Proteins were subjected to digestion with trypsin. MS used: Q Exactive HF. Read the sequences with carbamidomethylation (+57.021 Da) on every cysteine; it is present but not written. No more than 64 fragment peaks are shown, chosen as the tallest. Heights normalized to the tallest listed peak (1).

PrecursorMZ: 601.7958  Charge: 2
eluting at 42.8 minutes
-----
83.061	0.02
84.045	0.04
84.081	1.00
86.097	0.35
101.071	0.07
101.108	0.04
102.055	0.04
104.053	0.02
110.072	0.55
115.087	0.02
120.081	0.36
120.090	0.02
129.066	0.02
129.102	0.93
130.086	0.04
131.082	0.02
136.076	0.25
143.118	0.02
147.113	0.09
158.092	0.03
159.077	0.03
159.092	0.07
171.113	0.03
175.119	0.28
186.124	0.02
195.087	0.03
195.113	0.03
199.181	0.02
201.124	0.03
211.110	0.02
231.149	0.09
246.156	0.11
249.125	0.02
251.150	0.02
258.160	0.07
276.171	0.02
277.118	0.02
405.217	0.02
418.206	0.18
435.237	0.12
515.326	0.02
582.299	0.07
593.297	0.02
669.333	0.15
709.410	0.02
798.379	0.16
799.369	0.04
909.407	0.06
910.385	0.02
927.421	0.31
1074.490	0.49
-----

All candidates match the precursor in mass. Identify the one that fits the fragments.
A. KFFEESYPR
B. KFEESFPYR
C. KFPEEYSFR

Candidate B, KFEESFPYR. Matched b and y ion counts: 5 for A, 9 for B and 4 for C.

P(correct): 0.99
Peak identities: 84.045 imm. E-18, 84.081 imm. K-17, 101.108 a1, 102.055 imm. E, 120.081 imm. F, 136.076 imm. Y, 158.092 y1-17, 175.119 y1, 249.125 FE-28 internal, 258.160 b2-18, 276.171 b2, 277.118 FE internal, 405.217 b3, 418.206 y3-17, 435.237 y3, 582.299 y4, 669.333 y5, 798.379 y6, 909.407 y7-18, 927.421 y7, 1074.490 y8